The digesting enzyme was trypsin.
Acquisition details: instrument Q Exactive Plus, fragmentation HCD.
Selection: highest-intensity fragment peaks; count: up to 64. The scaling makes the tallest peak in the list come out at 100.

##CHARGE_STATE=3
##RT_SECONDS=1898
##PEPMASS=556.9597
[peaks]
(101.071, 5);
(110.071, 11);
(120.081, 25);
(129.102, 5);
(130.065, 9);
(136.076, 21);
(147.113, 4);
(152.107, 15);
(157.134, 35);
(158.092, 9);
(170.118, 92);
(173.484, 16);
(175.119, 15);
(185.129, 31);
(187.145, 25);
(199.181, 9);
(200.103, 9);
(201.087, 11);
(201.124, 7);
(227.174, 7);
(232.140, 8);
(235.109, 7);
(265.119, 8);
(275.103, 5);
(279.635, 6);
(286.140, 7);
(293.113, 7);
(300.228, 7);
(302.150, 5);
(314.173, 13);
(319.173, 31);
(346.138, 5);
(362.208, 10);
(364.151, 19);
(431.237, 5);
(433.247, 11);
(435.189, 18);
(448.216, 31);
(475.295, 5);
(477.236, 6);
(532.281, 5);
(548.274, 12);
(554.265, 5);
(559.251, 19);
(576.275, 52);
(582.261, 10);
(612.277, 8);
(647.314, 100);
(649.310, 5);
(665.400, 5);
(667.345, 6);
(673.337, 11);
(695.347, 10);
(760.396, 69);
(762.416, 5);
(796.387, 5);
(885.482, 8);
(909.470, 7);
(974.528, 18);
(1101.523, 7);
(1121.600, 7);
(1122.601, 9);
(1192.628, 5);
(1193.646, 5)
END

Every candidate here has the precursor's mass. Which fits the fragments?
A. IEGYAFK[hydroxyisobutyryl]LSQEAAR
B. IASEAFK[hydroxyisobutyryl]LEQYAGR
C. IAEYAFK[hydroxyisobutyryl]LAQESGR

IAEYAFK[hydroxyisobutyryl]LAQESGR (C).

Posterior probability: 90%
Explained peaks:
  101.071 immonium Q
  120.081 immonium F
  136.076 immonium Y
  157.134 a2
  158.092 y1-NH3
  175.119 y1
  185.129 b2
  200.103 internal AQ
  201.087 internal AE
  232.140 y2
  235.109 internal YA
  265.119 internal EY-CO
  275.103 internal EY-H2O
  279.635 y5-H2O^2
  293.113 internal EY
  302.150 y3-NH3
  314.173 b3
  319.173 y3
  346.138 internal AEY-H2O
  362.208 internal FK[hydroxyisobutyryl]
  364.151 internal AEY
  433.247 internal AFK[hydroxyisobutyryl]
  435.189 internal AEYA
  448.216 y4
  475.295 internal FK[hydroxyisobutyryl]L
  477.236 b4
  548.274 b5
  559.251 y5-NH3
  576.275 y5
  647.314 y6
  667.345 b11-NH3^2
  695.347 b6
  760.396 y7
  909.470 b7
  974.528 y8
  1121.600 y9
  1122.601 y9 13C
  1192.628 y10